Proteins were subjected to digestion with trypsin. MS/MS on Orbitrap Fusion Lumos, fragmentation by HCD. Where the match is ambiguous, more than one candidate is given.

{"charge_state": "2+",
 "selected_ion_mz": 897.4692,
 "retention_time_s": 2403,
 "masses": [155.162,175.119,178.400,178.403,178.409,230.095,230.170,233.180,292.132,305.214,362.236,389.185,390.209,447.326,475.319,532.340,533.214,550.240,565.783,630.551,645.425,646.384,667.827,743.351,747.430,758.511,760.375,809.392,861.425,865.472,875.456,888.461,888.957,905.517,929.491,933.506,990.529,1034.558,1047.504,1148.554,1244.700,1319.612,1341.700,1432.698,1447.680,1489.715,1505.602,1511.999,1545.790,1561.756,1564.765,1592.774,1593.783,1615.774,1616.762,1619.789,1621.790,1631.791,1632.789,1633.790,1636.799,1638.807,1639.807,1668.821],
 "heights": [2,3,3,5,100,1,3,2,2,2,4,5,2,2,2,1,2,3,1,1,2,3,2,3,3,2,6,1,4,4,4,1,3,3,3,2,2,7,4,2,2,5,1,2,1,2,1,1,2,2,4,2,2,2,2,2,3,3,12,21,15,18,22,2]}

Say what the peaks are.
175.12 = y1 +R | 390.21 = y3 +NT | 550.24 = y4 +C[Carbamidomethyl] | 760.38 = y6 +PI | 861.43 = y7 +T | 1047.50 = y8 +W | 1148.55 = y9 +T | 1319.61 = y11 +GN | 1432.70 = y12 +L | 362.24 = b1 +[TMTpro]-G | 475.32 = b2 +L | 532.34 = b3 +G | 646.38 = b4 +N | 747.43 = b5 +T | 933.51 = b6 +W | 1034.56 = b7 +T | 1244.70 = b9 +PI | 533.21 = y4-NH3 | 743.35 = y6-NH3 | 447.33 = a2 | 905.52 = a6 | 888.46 = precursor-H2O(2+) | 888.96 = precursor-NH3(2+) | 305.21 = intact tag

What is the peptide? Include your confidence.
[TMTpro]-GLGNTWTPIC[Carbamidomethyl]NTR 0.99

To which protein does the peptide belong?
WD repeat and HMG-box DNA-binding protein 1 (WDHD1, O75717), residues 653 to 665.

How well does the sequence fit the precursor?
The deviation from the calculated m/z of 897.4680 is +1.3 ppm.

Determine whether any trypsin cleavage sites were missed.
None.